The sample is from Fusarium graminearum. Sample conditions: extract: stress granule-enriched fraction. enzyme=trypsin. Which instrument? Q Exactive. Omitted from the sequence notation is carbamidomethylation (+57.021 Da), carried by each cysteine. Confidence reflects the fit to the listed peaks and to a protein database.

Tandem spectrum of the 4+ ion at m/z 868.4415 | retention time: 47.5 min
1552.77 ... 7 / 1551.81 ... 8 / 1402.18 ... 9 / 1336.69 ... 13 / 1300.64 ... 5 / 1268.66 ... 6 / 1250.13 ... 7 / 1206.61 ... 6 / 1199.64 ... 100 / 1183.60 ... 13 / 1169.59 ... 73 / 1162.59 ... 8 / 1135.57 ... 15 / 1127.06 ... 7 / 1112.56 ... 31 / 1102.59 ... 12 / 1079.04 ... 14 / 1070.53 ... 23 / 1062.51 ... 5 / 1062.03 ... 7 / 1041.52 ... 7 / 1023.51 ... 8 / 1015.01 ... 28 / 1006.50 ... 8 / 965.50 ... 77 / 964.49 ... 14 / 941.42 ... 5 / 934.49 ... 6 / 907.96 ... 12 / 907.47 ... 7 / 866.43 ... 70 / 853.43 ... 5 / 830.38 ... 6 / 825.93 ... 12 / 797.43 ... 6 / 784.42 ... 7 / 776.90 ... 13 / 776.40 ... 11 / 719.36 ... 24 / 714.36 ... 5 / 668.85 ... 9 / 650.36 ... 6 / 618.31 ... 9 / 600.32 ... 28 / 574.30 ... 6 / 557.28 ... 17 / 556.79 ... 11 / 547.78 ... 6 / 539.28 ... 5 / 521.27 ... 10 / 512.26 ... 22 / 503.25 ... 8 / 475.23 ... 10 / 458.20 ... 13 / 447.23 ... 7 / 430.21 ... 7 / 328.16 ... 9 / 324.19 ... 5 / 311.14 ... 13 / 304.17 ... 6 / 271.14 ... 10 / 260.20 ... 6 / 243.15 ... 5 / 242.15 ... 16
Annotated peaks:
650.36  y5
797.43  y6
934.49  y7
1102.59  y9
1199.64  y10
600.32  y10^2
1336.69  y11
668.85  y11^2
776.40  y13^2
825.93  y14^2
907.47  y15^2
964.49  y16^2
1015.01  y17^2
1079.04  y18^2
1135.57  y19^2
1206.61  y21^2
1250.13  y22^2
242.15  b2
784.42  b8
1006.50  y17-NH3^2
1070.53  y18-NH3^2
1127.06  y19-NH3^2
1162.59  y20-NH3^2
324.19  b3-NH3
539.28  b6-NH3
1041.52  b11-H2O
1112.56  b12-H2O
1183.60  b13-H2O
1402.18  b27-H2O^2
776.90  y13^2 13C
Top candidate: QIVGGTLDSTSAALQTNYVSQHPPAHFAQLYR - near certain
Elemental formula: C154H236N44O48 | Calculated monoisotopic mass: 3469.7379 Da | Precursor error: -0.3 ppm | Stretches of unproven order: Q1-I2, V3-D8, S9-T10, S20-Q21, P24-A25, A28-R32